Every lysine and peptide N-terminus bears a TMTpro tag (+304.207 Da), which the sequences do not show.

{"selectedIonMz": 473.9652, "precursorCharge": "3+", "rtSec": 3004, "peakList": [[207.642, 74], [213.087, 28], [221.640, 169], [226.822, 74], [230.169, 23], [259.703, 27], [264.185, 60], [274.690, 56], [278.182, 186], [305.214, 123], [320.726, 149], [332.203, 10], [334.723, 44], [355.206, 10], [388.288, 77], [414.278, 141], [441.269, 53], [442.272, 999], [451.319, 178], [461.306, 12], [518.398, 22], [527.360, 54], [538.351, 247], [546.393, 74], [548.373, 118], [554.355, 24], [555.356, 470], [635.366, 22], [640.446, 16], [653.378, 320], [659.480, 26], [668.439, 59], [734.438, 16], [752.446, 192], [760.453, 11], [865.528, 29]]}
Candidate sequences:
  HLIVDSK	very strong
Mods: only the fixed ones
Elemental formula: C52[13C]14H112N12[15N]4O17
Calculated mass: 1418.8742 Da
Mass error: -0.3 ppm
Organism: Bdellovibrio bacteriovorus
Observed mass: 1418.874 Da
Order not fixed by the main ion series: none
Interpreted peaks:
- b1(2+), 221.640
- b2(2+), 278.182
- tag ion, 305.214
- b3(2+), 334.723
- a1, 414.278
- internal LIVD, 441.269
- b1, 442.272
- y1, 451.319
- a2, 527.360
- y2, 538.351
- b2, 555.356
- y3-H2O, 635.366
- a3, 640.446
- y3, 653.378
- b3, 668.439
- y4-H2O, 734.438
- y4, 752.446
- y5, 865.528

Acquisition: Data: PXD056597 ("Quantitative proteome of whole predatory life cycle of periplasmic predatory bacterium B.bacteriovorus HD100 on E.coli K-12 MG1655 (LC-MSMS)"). The sample was sourced from Bdellovibrio bacteriovorus HD100. Recorded for this sample: strain: HD100 and K-12 MG1655; material: cell pellet; genotype: wild type; medium: Ca/HEPES buffer. Cleavage enzyme: trypsin. Mass spectrometer used: Orbitrap Fusion Lumos.